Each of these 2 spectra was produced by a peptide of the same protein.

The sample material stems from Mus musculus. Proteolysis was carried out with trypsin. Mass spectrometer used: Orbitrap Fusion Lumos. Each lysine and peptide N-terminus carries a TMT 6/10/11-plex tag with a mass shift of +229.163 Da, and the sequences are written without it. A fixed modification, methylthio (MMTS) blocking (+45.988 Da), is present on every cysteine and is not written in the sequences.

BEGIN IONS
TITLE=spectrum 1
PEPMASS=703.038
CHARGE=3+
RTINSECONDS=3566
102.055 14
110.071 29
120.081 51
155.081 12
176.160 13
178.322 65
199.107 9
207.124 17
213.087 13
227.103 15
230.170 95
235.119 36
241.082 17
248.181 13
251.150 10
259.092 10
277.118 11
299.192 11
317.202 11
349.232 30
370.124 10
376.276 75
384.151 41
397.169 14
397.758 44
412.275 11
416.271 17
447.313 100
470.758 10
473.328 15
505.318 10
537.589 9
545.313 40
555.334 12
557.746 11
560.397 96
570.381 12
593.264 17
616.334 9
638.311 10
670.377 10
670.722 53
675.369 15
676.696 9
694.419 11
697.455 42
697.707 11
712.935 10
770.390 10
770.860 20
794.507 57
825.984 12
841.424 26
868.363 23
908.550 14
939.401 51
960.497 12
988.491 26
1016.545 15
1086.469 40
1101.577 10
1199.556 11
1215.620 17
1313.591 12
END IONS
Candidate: S(ph)IQDDAFINPHLAK, almost certain, 99%
Labelled peaks: y1 = 376.276, y2 = 447.313, y3 = 560.397, y4 = 697.455, y4(2+) = 349.232, y5 = 794.507, y5(2+) = 397.758, y6 = 908.550, b1 = 397.169, b3 = 638.311, b5 = 868.363, b6 = 939.401, b7 = 1086.469, b8 = 1199.556, b9 = 1313.591, b2-H3PO4 = 412.275, b5-H3PO4 = 770.390, b6-H3PO4 = 841.424, b7-H3PO4 = 988.491, b8-H3PO4 = 1101.577, b9-H3PO4 = 1215.620, parent-H3PO4(3+) = 670.377, int(PH-CO) = 207.124, int(PH) = 235.119, int(HL) = 251.150, imm(H) = 110.071, imm(F) = 120.081, cleaved tag = 230.170

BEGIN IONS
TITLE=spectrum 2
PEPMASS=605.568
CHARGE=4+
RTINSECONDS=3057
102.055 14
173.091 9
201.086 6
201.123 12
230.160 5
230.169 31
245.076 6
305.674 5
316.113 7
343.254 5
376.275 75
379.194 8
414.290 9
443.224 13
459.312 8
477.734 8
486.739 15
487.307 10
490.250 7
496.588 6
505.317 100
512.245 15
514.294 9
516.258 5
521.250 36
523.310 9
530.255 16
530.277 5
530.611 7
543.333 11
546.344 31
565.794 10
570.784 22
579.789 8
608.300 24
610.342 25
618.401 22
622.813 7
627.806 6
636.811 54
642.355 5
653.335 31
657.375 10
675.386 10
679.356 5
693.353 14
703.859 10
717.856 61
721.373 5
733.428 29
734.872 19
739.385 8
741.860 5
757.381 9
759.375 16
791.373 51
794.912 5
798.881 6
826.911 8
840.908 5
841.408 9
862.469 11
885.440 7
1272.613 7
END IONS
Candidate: FHQDQSSVGGLTAEDIEK, almost certain, 99%
Labelled peaks: y1 = 376.275, y2 = 505.317, y3 = 618.401, y4 = 733.428, y5 = 862.469, b2 = 514.294, b3 = 642.355, b4 = 757.381, b4(2+) = 379.194, b5 = 885.440, b5(2+) = 443.224, b6(2+) = 486.739, b7(2+) = 530.255, b8(2+) = 579.789, b9(2+) = 608.300, b10 = 1272.613, b10(2+) = 636.811, b11(2+) = 693.353, y2-H2O = 487.307, b6-H2O(2+) = 477.734, b7-H2O(2+) = 521.250, b8-H2O(2+) = 570.784, b10-H2O(2+) = 627.806, b12-H2O(2+) = 734.872, int(TA) = 173.091, int(AE) = 201.086, int(ED) = 245.076, int(AED) = 316.113, imm(E) = 102.055, cleaved tag = 230.169

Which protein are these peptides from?
Atypical kinase COQ8A, mitochondrial (Coq8a, Q60936).

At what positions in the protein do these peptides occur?
FHQDQSSVGGLTAEDIEK (160-177), SIQDDAFINPHLAK (279-292).

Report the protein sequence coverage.
Sequence coverage is 5% (32 of 645 residues).